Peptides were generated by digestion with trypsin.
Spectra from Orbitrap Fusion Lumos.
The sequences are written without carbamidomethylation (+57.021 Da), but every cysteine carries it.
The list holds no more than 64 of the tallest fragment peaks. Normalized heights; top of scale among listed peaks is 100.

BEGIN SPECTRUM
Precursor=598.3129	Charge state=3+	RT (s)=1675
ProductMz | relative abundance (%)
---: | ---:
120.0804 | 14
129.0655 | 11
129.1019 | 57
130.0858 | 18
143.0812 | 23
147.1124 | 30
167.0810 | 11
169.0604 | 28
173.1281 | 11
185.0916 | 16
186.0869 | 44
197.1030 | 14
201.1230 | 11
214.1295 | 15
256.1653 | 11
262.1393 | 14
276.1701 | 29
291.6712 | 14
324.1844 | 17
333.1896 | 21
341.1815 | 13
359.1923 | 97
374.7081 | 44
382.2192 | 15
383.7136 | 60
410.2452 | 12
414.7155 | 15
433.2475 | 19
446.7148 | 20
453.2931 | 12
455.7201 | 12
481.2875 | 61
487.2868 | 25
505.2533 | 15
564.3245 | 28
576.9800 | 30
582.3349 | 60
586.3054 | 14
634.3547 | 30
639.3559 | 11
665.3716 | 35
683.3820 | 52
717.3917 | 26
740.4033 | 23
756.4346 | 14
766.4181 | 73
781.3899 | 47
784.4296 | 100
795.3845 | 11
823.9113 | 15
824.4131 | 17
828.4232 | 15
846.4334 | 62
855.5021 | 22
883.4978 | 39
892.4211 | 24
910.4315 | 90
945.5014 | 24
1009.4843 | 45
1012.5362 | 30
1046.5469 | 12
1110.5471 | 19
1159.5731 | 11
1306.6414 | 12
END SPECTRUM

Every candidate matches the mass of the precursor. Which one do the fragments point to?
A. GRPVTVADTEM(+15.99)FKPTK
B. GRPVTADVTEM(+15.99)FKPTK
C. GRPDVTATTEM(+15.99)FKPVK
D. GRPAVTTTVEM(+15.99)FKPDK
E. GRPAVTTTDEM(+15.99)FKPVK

It is D, GRPAVTTTVEM(+15.99)FKPDK. Matching the b and y ions to the spectrum gives 4 for A, 6 for B, 3 for C, 22 for D and 12 for E.

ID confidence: 0.99
Fragment ions:
- b8, 784.4296
- y3, 359.1923
- y7, 910.4315
- b8-H2O, 766.4181
- y7-CH4SO, 846.4334
- b5, 481.2875
- b8-H2O^2+, 383.7136
- b6, 582.3349
- y1-H2O, 129.1019
- b7, 683.3820
- y6, 781.3899
- b9, 883.4978
- b7-H2O, 665.3716
- b10, 1012.5362
- y1, 147.1124
- y5, 634.3547
- parent-CH4SO^3+, 576.9800
- int. FK, 276.1701
- b6-H2O, 564.3245
- y6-CH4SO, 717.3917
- y4, 487.2868
- y8-CH4SO, 945.5014
- y7-H2O, 892.4211
- a9, 855.5021
- b7-H2O^2+, 333.1896
- y7-H2O^2+, 446.7148
- y9, 1110.5471
- b9-H2O^2+, 433.2475
- y1-NH3, 130.0858
- b15^2+ isotope, 824.4131
- b2, 214.1295
- y8^2+, 505.2533
- b15^2+, 823.9113
- b4, 382.2192
- y2, 262.1393
- Imm-F, 120.0804
- b2-NH3, 197.1030
- a8, 756.4346
- b6^2+, 291.6712
- y3-H2O, 341.1815
- a5, 453.2931
- y7^2+, 455.7201
- y9-CH4SO, 1046.5469
- b12, 1306.6414
- int. VT, 201.1230
- int. VT-CO, 173.1281
- b11, 1159.5731